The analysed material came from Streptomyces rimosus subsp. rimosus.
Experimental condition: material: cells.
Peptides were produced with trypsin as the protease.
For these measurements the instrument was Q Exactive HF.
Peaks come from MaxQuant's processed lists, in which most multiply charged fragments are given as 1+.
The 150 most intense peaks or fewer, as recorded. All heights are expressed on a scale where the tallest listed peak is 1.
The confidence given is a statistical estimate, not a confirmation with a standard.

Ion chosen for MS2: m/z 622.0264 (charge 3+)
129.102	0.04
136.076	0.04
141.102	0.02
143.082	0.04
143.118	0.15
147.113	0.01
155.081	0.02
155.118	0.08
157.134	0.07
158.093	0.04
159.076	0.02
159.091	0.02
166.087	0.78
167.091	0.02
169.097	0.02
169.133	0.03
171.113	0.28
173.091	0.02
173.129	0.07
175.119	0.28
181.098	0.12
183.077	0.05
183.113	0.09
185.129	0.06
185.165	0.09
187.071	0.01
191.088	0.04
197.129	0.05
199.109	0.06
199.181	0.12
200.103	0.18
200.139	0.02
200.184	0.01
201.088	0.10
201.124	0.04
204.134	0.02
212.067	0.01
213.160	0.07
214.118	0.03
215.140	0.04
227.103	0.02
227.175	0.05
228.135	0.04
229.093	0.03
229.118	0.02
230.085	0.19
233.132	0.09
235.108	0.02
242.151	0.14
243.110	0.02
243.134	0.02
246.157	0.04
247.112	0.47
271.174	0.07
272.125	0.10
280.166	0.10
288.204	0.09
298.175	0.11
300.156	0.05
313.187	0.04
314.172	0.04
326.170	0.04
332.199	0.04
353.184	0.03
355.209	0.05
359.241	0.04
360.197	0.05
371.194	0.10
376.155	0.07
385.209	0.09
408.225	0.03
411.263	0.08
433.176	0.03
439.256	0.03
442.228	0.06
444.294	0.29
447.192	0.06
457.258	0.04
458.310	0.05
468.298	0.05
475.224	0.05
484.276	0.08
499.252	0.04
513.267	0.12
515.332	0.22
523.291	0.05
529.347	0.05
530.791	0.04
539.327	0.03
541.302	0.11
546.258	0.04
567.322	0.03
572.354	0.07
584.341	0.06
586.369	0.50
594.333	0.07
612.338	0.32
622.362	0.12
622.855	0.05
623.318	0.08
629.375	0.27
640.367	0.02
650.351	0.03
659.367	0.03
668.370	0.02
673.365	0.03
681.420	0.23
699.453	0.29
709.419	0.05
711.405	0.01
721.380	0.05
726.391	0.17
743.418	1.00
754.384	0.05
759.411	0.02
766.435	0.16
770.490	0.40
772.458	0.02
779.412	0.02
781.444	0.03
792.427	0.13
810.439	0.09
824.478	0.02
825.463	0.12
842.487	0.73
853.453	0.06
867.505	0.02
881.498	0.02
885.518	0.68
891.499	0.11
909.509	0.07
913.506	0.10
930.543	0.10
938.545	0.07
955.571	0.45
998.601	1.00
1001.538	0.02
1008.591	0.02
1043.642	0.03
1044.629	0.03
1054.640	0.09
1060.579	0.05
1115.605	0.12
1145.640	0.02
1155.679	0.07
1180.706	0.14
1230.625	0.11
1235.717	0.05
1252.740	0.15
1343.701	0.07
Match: VAAELGAPTVLVNNAGVLR
Assignment confidence: very strong, 99%
Chemical formula: C82H142N24O25 | Calculated mass: 1863.0578 Da | Precursor error: -0.2 ppm | Share of listed intensity explained: 40% | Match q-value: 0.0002 | Protein's organism: Streptomyces rimosus | Residues the ladder does not order: V1-A2, G16-V17
Assigned peaks:
| m/z | ion |
|---|---|
| 175.12 | y1 +R |
| 288.20 | y2 +L |
| 444.29 | y4 +GV |
| 515.33 | y5 +A |
| 629.38 | y6 +N |
| 743.42 | y7 +N |
| 842.49 | y8 +V |
| 955.57 | y9 +L |
| 1054.64 | y10 +V |
| 1155.68 | y11 +T |
| 1252.74 | y12 +P |
| 171.11 | b2 +VA |
| 242.15 | b3 +A |
| 371.19 | b4 +E |
| 484.28 | b5 +L |
| 541.30 | b6 +G |
| 612.34 | b7 +A |
| 810.44 | b9 +PT |
| 909.51 | b10 +V |
| 158.09 | y1-17 |
| 271.17 | y2-17 |
| 726.39 | y7-17 |
| 825.46 | y8-17 |
| 938.55 | y9-17 |
| 353.18 | b4-18 |
| 523.29 | b6-18 |
| 792.43 | b9-18 |
| 891.50 | b10-18 |
| 143.12 | a2 |
| 584.34 | a7 |
| 228.14 | internal-AGV |
| 243.11 | internal-NAG |
| 272.13 | internal-AAE |
| 280.17 | internal-PTV-18 |
| 298.18 | internal-PTV |
| 300.16 | internal-ELG |
| 314.17 | internal-AEL |
| 385.21 | internal-AAEL |
| 411.26 | internal-PTVL |